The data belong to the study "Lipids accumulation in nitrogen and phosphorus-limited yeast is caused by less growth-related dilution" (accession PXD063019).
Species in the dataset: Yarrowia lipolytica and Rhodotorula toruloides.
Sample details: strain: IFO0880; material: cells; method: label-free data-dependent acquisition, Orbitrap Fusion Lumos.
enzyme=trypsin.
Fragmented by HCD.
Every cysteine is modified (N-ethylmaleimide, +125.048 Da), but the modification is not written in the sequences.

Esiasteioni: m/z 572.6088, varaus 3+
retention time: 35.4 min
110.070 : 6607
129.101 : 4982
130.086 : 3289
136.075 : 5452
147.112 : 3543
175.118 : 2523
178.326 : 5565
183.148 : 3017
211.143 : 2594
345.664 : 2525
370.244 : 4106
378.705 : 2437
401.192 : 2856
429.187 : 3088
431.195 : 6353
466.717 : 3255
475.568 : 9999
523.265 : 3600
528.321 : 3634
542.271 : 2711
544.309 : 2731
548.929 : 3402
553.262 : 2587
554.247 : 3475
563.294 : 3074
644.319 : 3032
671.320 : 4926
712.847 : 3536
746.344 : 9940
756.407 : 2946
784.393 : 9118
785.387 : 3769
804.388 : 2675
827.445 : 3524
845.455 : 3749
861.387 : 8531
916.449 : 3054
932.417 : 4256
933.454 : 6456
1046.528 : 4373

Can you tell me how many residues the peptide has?
Residues: 16.

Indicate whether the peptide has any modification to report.
No, nothing to report.

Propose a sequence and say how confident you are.
AGYHIELAGGGHYNEK [99%]

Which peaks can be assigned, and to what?
- y(1)+, 147.112
- y(4)+, 553.262
- y(5)++, 345.664
- y(8)+, 861.387
- y(8)++, 431.195
- y(9)+, 932.417
- y(9)++, 466.717
- y(12)++, 644.319
- y(13)++, 712.847
- y(13)+++, 475.568
- y(15)+++, 548.929
- b(4)+, 429.187
- b(5)+, 542.271
- b(6)+, 671.320
- b(7)+, 784.393
- y(1)-H2O+, 129.101
- y(1)-NH3+, 130.086
- y(14)-H2O++, 785.387
- a(4)+, 401.192
- a(7)+, 756.407
- immonium H, 110.070
- immonium Y, 136.075